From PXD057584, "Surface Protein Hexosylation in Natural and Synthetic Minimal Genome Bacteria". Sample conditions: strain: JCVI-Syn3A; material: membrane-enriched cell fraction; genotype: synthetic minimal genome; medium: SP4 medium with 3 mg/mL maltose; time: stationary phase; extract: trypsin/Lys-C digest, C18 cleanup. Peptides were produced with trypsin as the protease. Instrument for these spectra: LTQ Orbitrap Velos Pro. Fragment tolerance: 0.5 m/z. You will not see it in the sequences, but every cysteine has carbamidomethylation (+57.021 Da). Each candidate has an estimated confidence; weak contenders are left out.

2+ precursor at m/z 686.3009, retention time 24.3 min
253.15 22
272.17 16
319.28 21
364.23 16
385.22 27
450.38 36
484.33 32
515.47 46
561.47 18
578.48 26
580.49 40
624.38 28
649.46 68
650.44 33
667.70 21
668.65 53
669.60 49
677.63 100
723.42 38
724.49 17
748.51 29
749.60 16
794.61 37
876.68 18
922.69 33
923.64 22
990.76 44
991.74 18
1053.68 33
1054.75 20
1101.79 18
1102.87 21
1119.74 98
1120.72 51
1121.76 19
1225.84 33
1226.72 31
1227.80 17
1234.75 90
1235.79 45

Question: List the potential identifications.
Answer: HDENQVAQMGDK, confident

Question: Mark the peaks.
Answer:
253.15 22 b2
272.17 16 ?
319.28 21 y3
364.23 16 b3-H2O
385.22 27 ?
450.38 36 y4
484.33 32 ?
515.47 46 ?
561.47 18 y5-NH3
578.48 26 y5
580.49 40 ?
624.38 28 b5
649.46 68 y6
650.44 33 y6 isotope
667.70 21 ?
668.65 53 ?
669.60 49 ?
677.63 100 parent-H2O 2+
723.42 38 b6
724.49 17 b6 isotope
748.51 29 y7
749.60 16 y7 isotope
794.61 37 b7
876.68 18 y8
922.69 33 b8
923.64 22 b8 isotope
990.76 44 y9
991.74 18 y9 isotope
1053.68 33 b9
1054.75 20 b9 isotope
1101.79 18 y10-H2O
1102.87 21 ?
1119.74 98 y10
1120.72 51 y10 isotope
1121.76 19 ?
1225.84 33 b11
1226.72 31 b11 isotope
1227.80 17 ?
1234.75 90 y11
1235.79 45 y11 isotope

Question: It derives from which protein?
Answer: Small ribosomal subunit protein uS17 (rpsQ, Q6MSN4, Mycoplasma mycoides), residues 48 to 59.

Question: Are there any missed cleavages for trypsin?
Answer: Count: 0.

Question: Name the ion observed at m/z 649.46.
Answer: What appears at m/z 649.46 is y6, namely the last 6 residues (AQMGDK), charge 1+.